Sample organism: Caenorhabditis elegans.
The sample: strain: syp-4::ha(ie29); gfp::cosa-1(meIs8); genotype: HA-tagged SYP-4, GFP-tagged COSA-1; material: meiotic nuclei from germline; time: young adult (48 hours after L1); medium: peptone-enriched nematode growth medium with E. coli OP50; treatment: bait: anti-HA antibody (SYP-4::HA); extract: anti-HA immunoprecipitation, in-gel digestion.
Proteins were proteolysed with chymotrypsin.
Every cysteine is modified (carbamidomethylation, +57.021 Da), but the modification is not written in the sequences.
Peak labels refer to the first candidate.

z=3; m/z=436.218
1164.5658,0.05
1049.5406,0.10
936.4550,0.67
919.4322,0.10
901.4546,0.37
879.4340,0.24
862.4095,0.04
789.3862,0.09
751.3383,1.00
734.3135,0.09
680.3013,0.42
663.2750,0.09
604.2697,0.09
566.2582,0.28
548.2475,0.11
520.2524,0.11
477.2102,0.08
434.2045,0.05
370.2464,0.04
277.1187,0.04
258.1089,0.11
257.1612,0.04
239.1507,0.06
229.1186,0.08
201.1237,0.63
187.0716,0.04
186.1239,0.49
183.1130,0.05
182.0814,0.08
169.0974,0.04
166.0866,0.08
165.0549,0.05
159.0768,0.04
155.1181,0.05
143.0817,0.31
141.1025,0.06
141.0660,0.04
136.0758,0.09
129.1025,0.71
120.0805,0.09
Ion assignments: 751.3383 = y6; 936.4550 = y8; 201.1237 = int(DI-CO); 186.1239 = int(GK); 680.3013 = y5; 143.0817 = b2; 566.2582 = y4; 879.4340 = y7; 548.2475 = y4-H2O; 258.1089 = b3; 919.4322 = y8-NH3; 1049.5406 = y9; 120.0805 = imm F; 734.3135 = y6-NH3; 663.2750 = y5-NH3; 166.0866 = y1; 229.1186 = int(DI); 434.2045 = y3-NH3; 1164.5658 = y10; 370.2464 = int(IGKA); 862.4095 = y7-NH3; 187.0716 = int(AD); 257.1612 = int(GKA); 277.1187 = y2-H2O; 159.0768 = int(AD-CO)
Suggested sequence: AADIGKANDREF (prob. 0.99)
PTMs: none
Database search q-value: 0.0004
Neutral mass: 1305.632 Da
Order taken from the database: D9-E11